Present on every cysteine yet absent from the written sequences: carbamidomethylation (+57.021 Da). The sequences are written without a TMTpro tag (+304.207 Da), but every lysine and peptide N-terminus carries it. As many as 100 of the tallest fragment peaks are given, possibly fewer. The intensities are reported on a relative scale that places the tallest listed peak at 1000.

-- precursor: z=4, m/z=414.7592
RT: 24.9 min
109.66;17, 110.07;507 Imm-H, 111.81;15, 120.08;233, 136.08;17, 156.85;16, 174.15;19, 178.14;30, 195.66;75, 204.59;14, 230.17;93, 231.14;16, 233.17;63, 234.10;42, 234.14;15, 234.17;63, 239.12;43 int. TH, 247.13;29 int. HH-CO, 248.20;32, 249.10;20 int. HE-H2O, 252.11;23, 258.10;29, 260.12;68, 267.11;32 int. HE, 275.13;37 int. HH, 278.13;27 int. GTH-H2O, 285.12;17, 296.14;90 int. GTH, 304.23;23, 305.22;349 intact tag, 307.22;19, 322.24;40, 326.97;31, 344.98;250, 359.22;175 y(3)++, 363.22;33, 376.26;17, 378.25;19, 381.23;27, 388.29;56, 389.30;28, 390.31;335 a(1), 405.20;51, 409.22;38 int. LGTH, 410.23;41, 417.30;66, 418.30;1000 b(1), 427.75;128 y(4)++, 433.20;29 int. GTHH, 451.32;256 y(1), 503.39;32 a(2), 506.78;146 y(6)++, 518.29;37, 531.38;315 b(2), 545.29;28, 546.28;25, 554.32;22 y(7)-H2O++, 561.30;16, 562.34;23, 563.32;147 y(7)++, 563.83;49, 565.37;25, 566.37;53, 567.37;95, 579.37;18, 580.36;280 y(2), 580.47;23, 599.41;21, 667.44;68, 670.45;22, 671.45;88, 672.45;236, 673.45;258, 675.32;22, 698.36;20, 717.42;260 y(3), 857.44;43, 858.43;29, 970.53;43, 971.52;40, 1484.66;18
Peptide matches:
- IILGTHHEK (prob. 99%)
Calculated mass: 1655.0016 Da
Bonds covered: 7 of 8
Protein match: Huntingtin-interacting protein 1-related protein (Hip1r, Q9JKY5)
Protein positions: 54-62
Organism: Mus musculus

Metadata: The sample originates from Mus musculus. The proteins had been digested by trypsin. Tandem mass spectra were obtained on Orbitrap Fusion Lumos.